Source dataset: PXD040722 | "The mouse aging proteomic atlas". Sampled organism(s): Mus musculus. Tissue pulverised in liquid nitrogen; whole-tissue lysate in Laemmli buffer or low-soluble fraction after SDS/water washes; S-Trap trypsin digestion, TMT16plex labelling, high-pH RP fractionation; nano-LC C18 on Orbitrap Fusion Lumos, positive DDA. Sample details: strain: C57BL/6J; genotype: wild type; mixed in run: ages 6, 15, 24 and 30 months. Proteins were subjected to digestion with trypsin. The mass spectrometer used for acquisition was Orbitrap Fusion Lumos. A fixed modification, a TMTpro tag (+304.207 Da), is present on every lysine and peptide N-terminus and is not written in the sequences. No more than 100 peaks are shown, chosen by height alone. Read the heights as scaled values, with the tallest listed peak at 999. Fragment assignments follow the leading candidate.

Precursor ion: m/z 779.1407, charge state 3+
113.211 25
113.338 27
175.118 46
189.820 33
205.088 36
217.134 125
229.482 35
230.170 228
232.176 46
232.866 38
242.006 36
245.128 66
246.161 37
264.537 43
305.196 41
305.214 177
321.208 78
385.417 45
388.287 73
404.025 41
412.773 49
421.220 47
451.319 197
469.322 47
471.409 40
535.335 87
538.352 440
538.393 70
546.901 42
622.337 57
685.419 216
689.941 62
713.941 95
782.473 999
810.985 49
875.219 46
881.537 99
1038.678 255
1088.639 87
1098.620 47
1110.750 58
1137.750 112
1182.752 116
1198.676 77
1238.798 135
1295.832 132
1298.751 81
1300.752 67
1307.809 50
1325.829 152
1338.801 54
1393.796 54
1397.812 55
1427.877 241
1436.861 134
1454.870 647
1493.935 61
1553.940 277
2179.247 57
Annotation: 451.319 y1, 538.352 y2, 685.419 y3, 782.473 y4, 881.537 y5, 469.322 b3++, 1038.678 b4, 1137.750 b5, 1238.798 b6, 1325.829 b7, 1454.870 b8, 1553.940 b9, 1307.809 b7-H2O, 1436.861 b8-H2O, 217.134 int(PF-CO), 245.128 int(PF), 305.214 cleaved tag
Interpretation: SKITVTSEVPFSK
Probability correct: 0.99
Chemical formula: C88[13C]21H182N18[15N]6O30
Mass error: +1.0 ppm
Share of listed intensity explained: 60%
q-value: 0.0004
Protein match: Large ribosomal subunit protein eL22 (Rpl22, P67984)
Position in protein: 68-80
Protein's organism: Mus musculus
Residues whose order the peaks leave open: S1-I3